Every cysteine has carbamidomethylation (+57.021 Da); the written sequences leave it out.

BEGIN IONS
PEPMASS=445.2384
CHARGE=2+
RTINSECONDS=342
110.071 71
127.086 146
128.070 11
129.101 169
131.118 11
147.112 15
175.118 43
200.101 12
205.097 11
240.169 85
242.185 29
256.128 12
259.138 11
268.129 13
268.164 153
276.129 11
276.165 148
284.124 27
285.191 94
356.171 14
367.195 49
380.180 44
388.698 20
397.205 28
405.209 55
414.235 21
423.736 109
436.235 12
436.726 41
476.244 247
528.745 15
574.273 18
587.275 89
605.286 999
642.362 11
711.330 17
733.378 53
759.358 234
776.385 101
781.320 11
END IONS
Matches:
#1 LK(+43.01)EAETR (0.85)
Modifications: carbamylation on K2
Matched intensity: 72%
Bonds covered: 6 of 6
Measured neutral mass: 888.462 Da
Assigned peaks: 175.118 [y1]; 259.138 [y2-NH3]; 268.164 [b2-NH3]; 276.165 [y2]; 285.191 [b2]; 380.180 [y6-NH3^2]; 388.698 [y6^2]; 397.205 [b3-NH3]; 405.209 [y3]; 414.235 [b3]; 436.235 [parent-H2O^2]; 436.726 [parent-NH3^2]; 476.244 [y4]; 587.275 [y5-H2O]; 605.286 [y5]; 759.358 [y6-NH3]; 776.385 [y6]

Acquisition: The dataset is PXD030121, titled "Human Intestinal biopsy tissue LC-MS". Sampled organism(s): Homo sapiens. Recorded for this sample: material: colon biopsy tissue; clinical group: severe ulcerative colitis; treatment: none (no infliximab history). enzyme=trypsin. Fragmentation: HCD; instrument: Orbitrap Exploris 480.